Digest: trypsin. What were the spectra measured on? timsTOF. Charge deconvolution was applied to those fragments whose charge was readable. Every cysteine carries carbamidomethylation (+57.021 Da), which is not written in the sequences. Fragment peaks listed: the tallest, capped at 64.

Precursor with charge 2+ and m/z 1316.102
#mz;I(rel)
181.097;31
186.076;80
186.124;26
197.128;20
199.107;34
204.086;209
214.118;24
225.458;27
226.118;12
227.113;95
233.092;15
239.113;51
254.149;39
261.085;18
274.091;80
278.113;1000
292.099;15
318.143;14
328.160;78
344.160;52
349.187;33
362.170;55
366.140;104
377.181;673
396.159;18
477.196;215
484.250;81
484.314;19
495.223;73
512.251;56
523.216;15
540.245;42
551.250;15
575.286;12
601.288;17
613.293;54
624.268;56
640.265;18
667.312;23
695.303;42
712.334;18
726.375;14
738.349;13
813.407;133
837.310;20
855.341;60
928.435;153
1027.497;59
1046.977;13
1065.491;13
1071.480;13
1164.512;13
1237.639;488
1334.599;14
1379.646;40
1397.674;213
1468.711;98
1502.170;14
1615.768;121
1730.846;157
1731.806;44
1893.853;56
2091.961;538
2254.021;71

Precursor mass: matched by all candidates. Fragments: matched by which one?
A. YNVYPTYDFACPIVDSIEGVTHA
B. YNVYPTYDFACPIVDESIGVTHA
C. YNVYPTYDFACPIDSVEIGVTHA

YNVYPTYDFACPIVDSIEGVTHA (A). Match counts for b and y ions: 18 for A, 16 for B and 15 for C.

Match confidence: 0.99
Labelled peaks: PT-H2O internal = 181.10, NV-CO internal = 186.12, PT internal = 199.11, NV internal = 214.12, y2 = 227.11, TH internal = 239.11, b2-NH3 = 261.09, b2 = 278.11, y3 = 328.16, YPT-H2O internal = 344.16, a3 = 349.19, YPT internal = 362.17, b3 = 377.18, PTYD internal = 477.20, y5 = 484.25, a4 = 512.25, b4-NH3 = 523.22, b4 = 540.25, y6 = 613.29, PTYDF internal = 624.27, PTYDFA internal = 695.30, y7 = 726.38, b6 = 738.35, y8 = 813.41, y9 = 928.44, y10 = 1027.50, y12 = 1237.64, y13-H2O = 1379.65, y13 = 1397.67, y14 = 1468.71, y15 = 1615.77, y17 = 1893.85, y19 = 2091.96